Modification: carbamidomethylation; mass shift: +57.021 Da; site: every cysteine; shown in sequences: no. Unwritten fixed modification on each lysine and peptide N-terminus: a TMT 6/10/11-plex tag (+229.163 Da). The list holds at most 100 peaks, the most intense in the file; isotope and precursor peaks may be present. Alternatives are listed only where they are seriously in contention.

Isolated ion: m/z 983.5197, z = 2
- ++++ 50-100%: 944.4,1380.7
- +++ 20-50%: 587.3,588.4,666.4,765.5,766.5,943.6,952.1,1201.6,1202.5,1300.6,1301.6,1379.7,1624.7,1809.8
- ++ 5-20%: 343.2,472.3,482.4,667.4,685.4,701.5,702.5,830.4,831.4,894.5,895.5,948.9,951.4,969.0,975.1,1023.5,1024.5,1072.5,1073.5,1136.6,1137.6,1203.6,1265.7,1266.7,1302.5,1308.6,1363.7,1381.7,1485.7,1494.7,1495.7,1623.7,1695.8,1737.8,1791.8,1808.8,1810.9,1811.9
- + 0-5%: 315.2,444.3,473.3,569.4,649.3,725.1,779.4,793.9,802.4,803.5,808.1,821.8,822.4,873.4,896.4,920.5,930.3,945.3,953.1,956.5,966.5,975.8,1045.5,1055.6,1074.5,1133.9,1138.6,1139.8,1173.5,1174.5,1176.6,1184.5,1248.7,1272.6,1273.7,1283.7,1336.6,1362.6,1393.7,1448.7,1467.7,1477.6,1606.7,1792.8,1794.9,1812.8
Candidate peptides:
1. LEDNELEEVPSPLPR (confidence 99%)
Monoisotopic mass: 1965.0258 Da; Mass error: -0.5 ppm; Intensity explained: 45%; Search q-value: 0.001; Protein: Keratocan (Kera, O35367); Protein positions: 129-143; Neutral mass: 1965.025 Da; Termini: one end was not made by the enzyme; Order not shown by the fragments: P10-S11, P12-P14
Peaks accounted for: 1380.7: b10-NH3, 587.3: b3, 1201.6: b8, 1300.6: b9, 765.5: y7, 1379.7: y12, 666.4: y6, 943.6: b6, 588.4: b3 13C, 894.5: y8, 830.4: b5, 1072.5: b7, 1136.6: y10, 1381.7: b10-NH3 13C, 831.4: b5 13C, 472.3: b2, 1023.5: y9, 1791.8: b14, 1265.7: y11, 1494.7: y13, 701.5: b4, 1623.7: y14, 343.2: b1, 482.4: y4, 802.4: a5, 1606.7: y14-NH3, 1055.6: b7-NH3, 1362.6: y12-NH3, 1477.6: y13-NH3, 1272.6: a9, 473.3: b2 13C, 1283.7: b9-NH3, 444.3: a2, 1467.7: b11-NH3, 649.3: y6-NH3, 1184.5: b8-NH3, 1248.7: y11-NH3, 1792.8: b14 13C, 315.2: a1

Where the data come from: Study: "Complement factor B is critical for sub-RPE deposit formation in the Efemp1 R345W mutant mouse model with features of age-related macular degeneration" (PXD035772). The sample originates from Mus musculus. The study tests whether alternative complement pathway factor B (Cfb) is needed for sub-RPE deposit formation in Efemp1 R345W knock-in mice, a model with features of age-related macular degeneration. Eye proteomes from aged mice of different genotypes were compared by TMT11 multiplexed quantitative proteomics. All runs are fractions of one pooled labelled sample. Proteins were cut into peptides with trypsin. How were the spectra acquired? On Orbitrap Fusion Lumos, using CID. Fragment m/z values are accurate only to about 0.5.